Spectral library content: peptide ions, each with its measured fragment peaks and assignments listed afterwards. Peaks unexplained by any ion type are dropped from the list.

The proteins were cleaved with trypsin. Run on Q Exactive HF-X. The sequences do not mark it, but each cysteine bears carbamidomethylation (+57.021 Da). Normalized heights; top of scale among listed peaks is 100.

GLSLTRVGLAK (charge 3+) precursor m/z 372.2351
129.10 100 [y1-18]
147.11 81 [y1]
472.80 80 [y9^2]
130.09 69 [y1-17]
143.12 61 [a2]
727.44 39 [b7]
171.11 29 [b2]
218.15 23 [y2]
201.12 15 [y2-17]
200.14 13 [y2-18]
628.38 10 [b6]
388.25 7 [y4]
258.14 6 [b3]
429.28 6 [y8^2]
ID confidence: 98%

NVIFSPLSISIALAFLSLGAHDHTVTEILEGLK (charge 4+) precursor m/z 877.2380
186.12 100 [a2]
214.12 85 [b2]
1268.70 42 [y24^2 isotope]
327.20 35 [b3]
1076.07 27 [y20^2]
1168.14 20 [y22^2]
1268.19 19 [y24^2]
1040.56 19 [y19^2]
120.08 18 [immonium F]
1132.62 18 [y21^2]
910.48 17 [y17^2]
183.15 13 [PL-28 internal]
298.18 12 [SPL internal]
1224.67 12 [y23^2]
233.16 11 [IF-28 internal]
1368.24 11 [y26^2]
1324.72 10 [y25^2]
211.14 9 [PL internal]
810.42 8 [y15^2]
261.16 8 [IF internal]
317.22 7 [y3]
1619.84 7 [y15]
129.10 6 [y1-18]
280.17 6 [SPL-18 internal]
498.30 6 [PLSIS internal]
1159.13 6 [y22-18^2]
902.52 6 [y8]
1473.30 5 [y28^2]
1239.69 5 [y11]
474.27 4 [b4]
967.02 4 [y18^2]
559.34 4 [y5]
445.24 4 [IFSP internal]
110.07 4 [immonium H]
272.16 4 [SIA internal]
201.12 4 [LS internal]
446.26 3 [y4]
299.21 3 [a3]
ID confidence: 99%

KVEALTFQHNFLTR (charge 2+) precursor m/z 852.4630
1163.59 100 [y9]
110.07 64 [immonium H]
1062.55 63 [y8]
787.42 51 [y6]
1276.68 44 [y10]
915.48 42 [y7]
1476.76 38 [y12]
1347.71 34 [y11]
738.88 24 [y12^2]
650.36 24 [y5]
175.12 23 [y1]
843.96 20 [precursor-17^2]
428.25 18 [b4]
541.33 18 [b5]
513.34 16 [a5]
357.21 15 [b3]
843.46 14 [precursor-18^2]
339.20 13 [b3-18]
276.17 11 [y2]
729.88 11 [y12-18^2]
536.32 11 [y4]
300.15 10 [VEA internal]
389.25 10 [y3]
1575.83 10 [y13]
101.11 10 [a1]
400.26 9 [a4]
101.07 9 [immonium Q]
898.46 9 [y7-17]
674.36 8 [y11^2]
201.09 8 [EA internal]
642.38 8 [b6]
210.16 8 [b2-18]
228.17 7 [b2]
200.18 7 [a2]
1146.57 7 [y9-17]
120.08 7 [immonium F]
582.30 7 [y9^2]
897.46 6 [y7-18]
229.12 6 [VE internal]
314.17 6 [EAL internal]
638.84 6 [y10^2]
789.45 5 [b7]
1054.57 5 [b9]
ID confidence: 99%

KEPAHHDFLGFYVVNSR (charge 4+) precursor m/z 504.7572
120.08 100 [immonium F]
136.07 41 [immonium Y]
475.26 31 [y4]
574.33 16 [y5]
376.19 16 [y3]
640.31 14 [b11^2]
566.78 12 [b10^2]
175.12 8 [y1]
110.07 8 [immonium H]
737.39 4 [y6]
359.17 4 [y3-17]
240.13 3 [b2-18]
262.15 3 [y2]
102.06 3 [immonium E]
481.73 3 [b8^2]
258.14 2 [b2]
245.12 2 [y2-17]
721.85 2 [b12^2]
538.27 2 [b9^2]
1132.55 2 [b10]
631.31 2 [b11-18^2]
458.23 2 [y4-17]
ID confidence: 99%